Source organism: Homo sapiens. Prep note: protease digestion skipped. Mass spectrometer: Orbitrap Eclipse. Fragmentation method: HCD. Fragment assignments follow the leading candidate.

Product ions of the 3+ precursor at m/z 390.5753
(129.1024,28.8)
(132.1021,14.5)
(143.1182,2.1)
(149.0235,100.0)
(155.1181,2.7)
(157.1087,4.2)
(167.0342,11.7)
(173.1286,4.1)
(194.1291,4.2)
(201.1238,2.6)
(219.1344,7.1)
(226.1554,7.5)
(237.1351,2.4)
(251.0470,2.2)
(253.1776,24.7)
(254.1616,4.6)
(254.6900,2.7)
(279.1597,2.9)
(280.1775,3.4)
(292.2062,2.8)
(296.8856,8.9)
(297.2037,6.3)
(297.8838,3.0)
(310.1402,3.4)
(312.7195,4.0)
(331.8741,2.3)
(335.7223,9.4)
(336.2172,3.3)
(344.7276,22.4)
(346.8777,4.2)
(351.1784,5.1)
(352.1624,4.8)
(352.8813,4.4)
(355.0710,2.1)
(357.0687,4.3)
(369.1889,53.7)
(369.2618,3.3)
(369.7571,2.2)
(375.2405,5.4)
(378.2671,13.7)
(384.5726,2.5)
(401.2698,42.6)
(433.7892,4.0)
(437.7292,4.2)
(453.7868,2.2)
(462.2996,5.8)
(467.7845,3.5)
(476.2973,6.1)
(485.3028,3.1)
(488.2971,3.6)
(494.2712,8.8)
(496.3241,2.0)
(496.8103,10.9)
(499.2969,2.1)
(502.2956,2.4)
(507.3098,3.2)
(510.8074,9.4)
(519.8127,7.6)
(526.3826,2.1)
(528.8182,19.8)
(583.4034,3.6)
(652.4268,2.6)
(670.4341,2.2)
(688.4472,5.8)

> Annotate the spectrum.
132.1021  y1
201.1238  y2-H2O
219.1344  y2
237.1351  b2-NH3
254.1616  b2
351.1784  b3-H2O
352.1624  b3-NH3
369.1889  b3
384.5726  p-H2O+++
401.2698  y7++
467.7845  b8-NH3++
476.2973  b8++
507.3098  y9++
510.8074  b9-H2O++
519.8127  b9++
526.3826  internal KRKL

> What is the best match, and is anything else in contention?
RPDKRKLGSL, probability 0.99